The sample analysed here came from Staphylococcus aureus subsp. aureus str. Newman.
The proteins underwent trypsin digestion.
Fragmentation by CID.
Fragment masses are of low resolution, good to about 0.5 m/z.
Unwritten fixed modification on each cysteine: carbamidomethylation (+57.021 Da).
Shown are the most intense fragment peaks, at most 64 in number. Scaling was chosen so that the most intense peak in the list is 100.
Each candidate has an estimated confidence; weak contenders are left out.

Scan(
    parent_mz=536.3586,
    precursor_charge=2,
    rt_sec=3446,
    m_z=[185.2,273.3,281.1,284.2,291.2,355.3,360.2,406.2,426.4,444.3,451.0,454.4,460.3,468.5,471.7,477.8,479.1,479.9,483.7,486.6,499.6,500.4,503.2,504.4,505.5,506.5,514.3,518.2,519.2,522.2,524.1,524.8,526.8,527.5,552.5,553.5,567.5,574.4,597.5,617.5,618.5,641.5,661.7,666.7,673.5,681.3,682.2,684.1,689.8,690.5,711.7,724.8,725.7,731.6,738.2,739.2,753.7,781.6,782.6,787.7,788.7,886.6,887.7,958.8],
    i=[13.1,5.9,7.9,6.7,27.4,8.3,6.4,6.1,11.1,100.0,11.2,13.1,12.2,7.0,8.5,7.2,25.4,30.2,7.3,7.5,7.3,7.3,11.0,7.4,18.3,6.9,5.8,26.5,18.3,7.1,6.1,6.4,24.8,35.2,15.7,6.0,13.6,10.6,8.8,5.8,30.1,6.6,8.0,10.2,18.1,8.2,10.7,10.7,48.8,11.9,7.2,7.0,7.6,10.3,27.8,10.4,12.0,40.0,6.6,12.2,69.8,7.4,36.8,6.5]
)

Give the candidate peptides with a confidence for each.
LAVGLLVDK(+8)K(+8)
Posterior probability: 0.99

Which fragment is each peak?
444.3 y8^2+, 788.7 y7, 781.6 b8, 887.7 y8, 527.5 parent-H2O^2+, 479.9 y9^2+, 618.5 y5, 291.2 y2, 505.5 y4, 567.5 b6, 185.2 b2, 454.4 b5, 426.4 a5, 731.6 y6, 666.7 b7, 506.5 y4 isotope, 284.2 b3, 782.6 b8 isotope, 958.8 y9, 406.2 y3, 273.3 y2-H2O

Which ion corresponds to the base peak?
The peak at m/z 444.3 belongs to y8^2+, i.e. the last 8 residues (VGLLVDKK), charge 2+.

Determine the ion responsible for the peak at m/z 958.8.
At m/z 958.8: y9, corresponding to the last 9 residues (AVGLLVDKK), charge 1+.

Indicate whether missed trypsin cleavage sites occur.
None.